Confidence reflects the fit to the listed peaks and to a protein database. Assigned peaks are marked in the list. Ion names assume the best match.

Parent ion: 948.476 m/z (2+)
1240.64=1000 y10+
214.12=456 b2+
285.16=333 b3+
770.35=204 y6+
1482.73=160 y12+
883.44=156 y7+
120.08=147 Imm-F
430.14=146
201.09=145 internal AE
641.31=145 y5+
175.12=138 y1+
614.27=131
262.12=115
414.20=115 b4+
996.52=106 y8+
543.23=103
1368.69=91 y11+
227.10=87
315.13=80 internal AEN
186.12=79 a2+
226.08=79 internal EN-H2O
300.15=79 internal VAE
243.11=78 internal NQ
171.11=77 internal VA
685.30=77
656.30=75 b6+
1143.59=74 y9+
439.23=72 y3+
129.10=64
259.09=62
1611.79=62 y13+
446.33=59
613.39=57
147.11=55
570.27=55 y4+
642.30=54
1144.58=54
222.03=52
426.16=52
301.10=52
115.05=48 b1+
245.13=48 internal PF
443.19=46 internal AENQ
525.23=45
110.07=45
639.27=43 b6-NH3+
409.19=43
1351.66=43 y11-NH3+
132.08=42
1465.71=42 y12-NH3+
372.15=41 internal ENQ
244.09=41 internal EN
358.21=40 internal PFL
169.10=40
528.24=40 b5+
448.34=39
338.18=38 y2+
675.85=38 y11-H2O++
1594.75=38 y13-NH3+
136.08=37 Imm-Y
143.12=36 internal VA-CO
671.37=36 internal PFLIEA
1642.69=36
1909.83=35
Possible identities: {"(+43.01)-AVAENQPFLIEAMTYR": "90%"}
PTMs: carbamylation on the N-terminus | Molecular formula: C84H130N22O26S | Calculated monoisotopic mass: 1894.9247 Da | Matched intensity: 75% | Protein: 2-oxoisovalerate dehydrogenase subunit alpha, mitochondrial (BCKDHA, P12694) | Position in protein: 317-332 | Organism: Homo sapiens | Measured neutral mass: 1894.937 Da | Residues whose order the peaks leave open: none

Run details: The origin of the sample is Homo sapiens. Recorded for this sample: material: liver tissue; method: LC-MS/MS, Q Exactive HF. The proteins were cleaved with trypsin. Fragmentation was done with HCD.